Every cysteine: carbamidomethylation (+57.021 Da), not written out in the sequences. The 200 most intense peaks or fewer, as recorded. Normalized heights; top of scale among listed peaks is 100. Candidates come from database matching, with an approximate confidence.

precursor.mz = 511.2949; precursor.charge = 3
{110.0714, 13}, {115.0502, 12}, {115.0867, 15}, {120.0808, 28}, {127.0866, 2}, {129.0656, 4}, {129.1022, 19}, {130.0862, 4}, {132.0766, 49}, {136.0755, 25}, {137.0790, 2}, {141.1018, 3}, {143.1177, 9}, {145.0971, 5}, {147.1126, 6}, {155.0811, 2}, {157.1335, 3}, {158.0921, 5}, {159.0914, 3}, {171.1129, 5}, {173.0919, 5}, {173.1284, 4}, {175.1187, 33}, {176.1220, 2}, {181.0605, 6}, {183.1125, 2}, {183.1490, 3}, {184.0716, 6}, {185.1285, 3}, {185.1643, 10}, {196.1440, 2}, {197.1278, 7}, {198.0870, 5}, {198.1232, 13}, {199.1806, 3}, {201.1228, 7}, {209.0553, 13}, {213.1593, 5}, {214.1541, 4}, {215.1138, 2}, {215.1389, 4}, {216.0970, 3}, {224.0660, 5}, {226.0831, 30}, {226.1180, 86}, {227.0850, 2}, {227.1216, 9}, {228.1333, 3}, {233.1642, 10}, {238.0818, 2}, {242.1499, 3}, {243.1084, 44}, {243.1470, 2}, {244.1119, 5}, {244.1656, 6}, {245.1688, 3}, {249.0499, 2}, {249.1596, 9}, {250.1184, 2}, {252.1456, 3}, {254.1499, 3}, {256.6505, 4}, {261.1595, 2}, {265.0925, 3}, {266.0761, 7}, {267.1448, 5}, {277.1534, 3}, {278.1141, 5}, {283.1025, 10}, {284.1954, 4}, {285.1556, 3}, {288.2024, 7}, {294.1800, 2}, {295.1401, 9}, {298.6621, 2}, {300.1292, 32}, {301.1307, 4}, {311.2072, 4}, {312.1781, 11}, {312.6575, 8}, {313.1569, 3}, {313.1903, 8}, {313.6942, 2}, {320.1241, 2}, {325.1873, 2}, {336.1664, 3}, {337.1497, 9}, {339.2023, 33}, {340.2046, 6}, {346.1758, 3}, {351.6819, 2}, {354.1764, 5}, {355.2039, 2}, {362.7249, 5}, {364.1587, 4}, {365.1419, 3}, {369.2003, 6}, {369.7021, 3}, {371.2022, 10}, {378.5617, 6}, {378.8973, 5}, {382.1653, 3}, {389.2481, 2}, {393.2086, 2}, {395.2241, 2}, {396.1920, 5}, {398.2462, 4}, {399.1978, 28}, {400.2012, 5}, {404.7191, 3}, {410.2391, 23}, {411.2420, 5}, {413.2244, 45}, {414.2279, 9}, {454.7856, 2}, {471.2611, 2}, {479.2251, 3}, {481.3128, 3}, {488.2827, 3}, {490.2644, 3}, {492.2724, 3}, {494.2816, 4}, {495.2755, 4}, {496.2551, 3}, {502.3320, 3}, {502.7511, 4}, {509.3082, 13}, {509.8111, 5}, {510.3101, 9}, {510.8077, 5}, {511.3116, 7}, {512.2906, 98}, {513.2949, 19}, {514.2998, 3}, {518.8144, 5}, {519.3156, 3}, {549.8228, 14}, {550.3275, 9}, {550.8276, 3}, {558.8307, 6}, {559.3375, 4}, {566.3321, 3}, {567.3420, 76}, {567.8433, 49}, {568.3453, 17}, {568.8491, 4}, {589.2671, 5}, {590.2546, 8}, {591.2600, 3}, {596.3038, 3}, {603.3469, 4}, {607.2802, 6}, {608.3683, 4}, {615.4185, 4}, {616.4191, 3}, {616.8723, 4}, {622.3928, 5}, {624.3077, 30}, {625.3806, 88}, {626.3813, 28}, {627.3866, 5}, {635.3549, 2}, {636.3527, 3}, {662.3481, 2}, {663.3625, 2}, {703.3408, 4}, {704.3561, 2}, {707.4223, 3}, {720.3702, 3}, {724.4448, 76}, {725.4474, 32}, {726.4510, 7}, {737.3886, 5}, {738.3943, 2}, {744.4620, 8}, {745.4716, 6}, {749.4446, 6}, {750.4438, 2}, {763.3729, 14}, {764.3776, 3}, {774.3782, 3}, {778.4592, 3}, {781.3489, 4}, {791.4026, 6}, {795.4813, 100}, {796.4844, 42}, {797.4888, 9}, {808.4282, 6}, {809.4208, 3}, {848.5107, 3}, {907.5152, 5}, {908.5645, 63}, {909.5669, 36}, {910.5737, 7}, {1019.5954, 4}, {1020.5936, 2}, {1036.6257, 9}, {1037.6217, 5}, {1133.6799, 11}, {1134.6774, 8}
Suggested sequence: NQGVPQIAVLVTHR [90%]
Elemental formula: C67H114N22O19
Calculated mass: 1530.8631 Da
Precursor error: -0.1 ppm
Cleavages seen: 12 of 13
Measured neutral mass: 1530.863 Da
Residues whose order the peaks leave open: N1-Q2
Marked peaks:
110.0714  Imm-H
143.1177  AV-CO internal
157.1335  IA-CO internal
158.0921  y1-NH3
171.1129  AV internal
173.1284  VT-CO internal
175.1187  y1
176.1220  y1 13C
183.1125  VT-H2O internal
185.1285  IA internal
185.1643  VL-CO internal
197.1278  VP internal
198.1232  PQ-CO internal
201.1228  VT internal
213.1593  VL internal
214.1541  QI-CO internal
215.1138  a2
226.0831  b2-NH3
226.1180  PQ internal
227.0850  b2-NH3 13C
227.1216  PQ internal 13C
242.1499  QI internal
243.1084  b2
244.1119  b2 13C
254.1499  GVP internal
256.6505  y4++
283.1025  b3-NH3
284.1954  IAV internal
285.1556  QGV internal
300.1292  b3
301.1307  b3 13C
312.1781  y2
313.1903  y5++
313.6942  y5++ 13C
325.1873  VPQ internal
339.2023  PQI internal
340.2046  PQI internal 13C
362.7249  y6++
371.2022  a4
398.2462  y7++
399.1978  b4
400.2012  b4 13C
410.2391  PQIA internal
411.2420  PQIA internal 13C
413.2244  y3
414.2279  y3 13C
454.7856  y8++
479.2251  b5-NH3
494.2816  y4-H2O
496.2551  b5
509.3082  PQIAV internal
510.3101  PQIAV internal 13C
518.8144  y9++
519.3156  y9++ 13C
558.8307  y10-NH3++
559.3375  y10-NH3++ 13C
567.3420  y10++
567.8433  y10++ 13C
568.3453  y10++ 13C2
568.8491  y10++ 13C3
607.2802  b6-NH3
608.3683  y11-NH3++
616.8723  y11++
622.3928  PQIAVL internal
624.3077  b6
625.3806  y5
626.3813  y5 13C
627.3866  y5 13C2
707.4223  y6-NH3
720.3702  b7-NH3
724.4448  y6
725.4474  y6 13C
726.4510  y6 13C2
737.3886  b7
738.3943  b7 13C
778.4592  y7-NH3
791.4026  b8-NH3
795.4813  y7
796.4844  y7 13C
797.4888  y7 13C2
808.4282  b8
908.5645  y8
909.5669  y8 13C
910.5737  y8 13C2
1019.5954  y9-NH3
1020.5936  y9-NH3 13C
1036.6257  y9
1037.6217  y9 13C
1133.6799  y10
1134.6774  y10 13C

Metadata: The biological material was derived from Homo sapiens. Sample conditions: material: lung tissue; clinical group: lung adenocarcinoma tumor; method: nanoLC-MS/MS, Q Exactive Plus, data-dependent, label-free. Digestion: trypsin. The data were collected using HCD fragmentation.